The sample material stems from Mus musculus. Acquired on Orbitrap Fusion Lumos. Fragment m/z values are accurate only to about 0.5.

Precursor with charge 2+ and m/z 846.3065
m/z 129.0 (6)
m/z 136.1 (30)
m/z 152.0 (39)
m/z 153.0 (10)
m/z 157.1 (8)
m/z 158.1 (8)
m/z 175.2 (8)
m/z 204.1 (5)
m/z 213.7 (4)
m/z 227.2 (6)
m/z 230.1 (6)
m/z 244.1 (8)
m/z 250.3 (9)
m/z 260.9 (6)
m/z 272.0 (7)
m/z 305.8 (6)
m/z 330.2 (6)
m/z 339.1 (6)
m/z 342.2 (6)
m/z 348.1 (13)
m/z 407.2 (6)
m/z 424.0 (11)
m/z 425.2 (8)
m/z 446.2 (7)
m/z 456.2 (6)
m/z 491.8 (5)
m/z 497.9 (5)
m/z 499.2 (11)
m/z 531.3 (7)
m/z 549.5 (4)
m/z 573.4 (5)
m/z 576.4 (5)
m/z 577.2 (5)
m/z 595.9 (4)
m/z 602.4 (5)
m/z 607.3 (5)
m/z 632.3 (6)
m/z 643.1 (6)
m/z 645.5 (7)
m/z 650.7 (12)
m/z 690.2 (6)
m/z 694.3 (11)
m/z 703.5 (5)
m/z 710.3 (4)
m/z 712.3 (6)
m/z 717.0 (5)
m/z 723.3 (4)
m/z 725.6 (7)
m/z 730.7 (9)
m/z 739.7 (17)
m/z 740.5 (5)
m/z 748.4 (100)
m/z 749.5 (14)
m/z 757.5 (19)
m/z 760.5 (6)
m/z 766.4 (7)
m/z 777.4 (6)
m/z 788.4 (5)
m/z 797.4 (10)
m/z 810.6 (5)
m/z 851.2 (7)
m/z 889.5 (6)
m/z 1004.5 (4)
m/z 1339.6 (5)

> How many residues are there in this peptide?
14 residues in total.

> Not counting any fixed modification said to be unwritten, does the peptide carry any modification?
Yes. Modification(s): phosphorylation on S4 and phosphorylation on S8.

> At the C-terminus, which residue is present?
Arginine, written R.

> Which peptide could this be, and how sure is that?
RHES(ph)DEDS(ph)LGSSGR
Est. probability: 90%
Alternatives: RHES(ph)DEDSLGSS(ph)GR (5%)
The site of the modification is ambiguous.

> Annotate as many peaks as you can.
y12-H3PO4(2+)	650.7
precursor-H3PO4(2+)	797.4
b12(2+)	730.7
y1-NH3	158.1
y1	175.2
y1-H2O	157.1
b7-H3PO4	851.2
y5-NH3	446.2
y7-H3PO4	645.5
y9-H3PO4	889.5
y8-H3PO4	760.5
a1	129.0
y6	576.4
b5-H3PO4	607.3
y10-H3PO4	1004.5
b13-H3PO4(2+)	710.3

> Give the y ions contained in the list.
y1 and y6.